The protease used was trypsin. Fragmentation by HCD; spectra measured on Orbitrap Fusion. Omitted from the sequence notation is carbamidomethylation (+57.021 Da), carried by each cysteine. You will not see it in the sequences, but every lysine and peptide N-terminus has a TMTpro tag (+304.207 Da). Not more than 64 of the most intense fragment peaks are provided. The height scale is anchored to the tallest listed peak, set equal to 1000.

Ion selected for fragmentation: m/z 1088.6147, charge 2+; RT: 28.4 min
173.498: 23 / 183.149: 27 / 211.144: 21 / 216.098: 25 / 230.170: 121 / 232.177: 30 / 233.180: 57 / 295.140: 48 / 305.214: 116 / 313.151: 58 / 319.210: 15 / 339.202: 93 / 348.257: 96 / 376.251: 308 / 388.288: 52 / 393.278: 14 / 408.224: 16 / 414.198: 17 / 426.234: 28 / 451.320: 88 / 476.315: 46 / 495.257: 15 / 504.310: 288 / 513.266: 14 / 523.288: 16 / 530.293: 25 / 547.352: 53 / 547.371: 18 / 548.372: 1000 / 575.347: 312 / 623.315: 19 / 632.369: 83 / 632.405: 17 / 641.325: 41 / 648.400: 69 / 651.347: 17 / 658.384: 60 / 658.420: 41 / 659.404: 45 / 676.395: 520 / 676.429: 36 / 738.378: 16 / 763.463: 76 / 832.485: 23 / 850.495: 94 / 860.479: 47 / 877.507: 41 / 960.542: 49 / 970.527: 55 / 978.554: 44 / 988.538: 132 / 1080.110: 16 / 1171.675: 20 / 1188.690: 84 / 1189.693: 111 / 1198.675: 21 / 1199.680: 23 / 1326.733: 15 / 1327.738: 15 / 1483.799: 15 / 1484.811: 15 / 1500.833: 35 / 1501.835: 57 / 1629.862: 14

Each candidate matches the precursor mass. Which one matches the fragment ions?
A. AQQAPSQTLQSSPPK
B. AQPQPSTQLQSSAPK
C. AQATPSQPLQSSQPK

AQATPSQPLQSSQPK (C). Matches among the b and y ions: 5 for A, 5 for B and 16 for C.

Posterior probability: 99%
Annotation: 183.149 internal PL-CO | 211.144 internal PL | 216.098 internal SQ | 295.140 internal PSQ-H2O | 305.214 cleaved tag | 313.151 internal PSQ | 339.202 internal QPL | 348.257 a1 | 376.251 b1 | 414.198 internal TPSQ | 426.234 internal SQPL | 451.320 y1 | 476.315 a2 | 504.310 b2 | 513.266 internal PLQSS | 523.288 internal PSQPL | 547.352 a3 | 548.372 y2 | 575.347 b3 | 641.325 internal PLQSSQ | 648.400 a4 | 651.347 internal PSQPLQ | 658.384 b4-H2O | 658.420 y3-H2O | 659.404 y3-NH3 | 676.395 b4 | 676.429 y3 | 763.463 y4 | 832.485 y5-H2O | 850.495 y5 | 860.479 b6 | 960.542 y6-H2O | 970.527 b7-H2O | 978.554 y6 | 988.538 b7 | 1080.110 p-NH3++ | 1188.690 y8 | 1189.693 y8 isotope | 1198.675 b9 | 1199.680 b9 isotope | 1326.733 b10 | 1327.738 b10 isotope | 1500.833 y11 | 1501.835 y11 isotope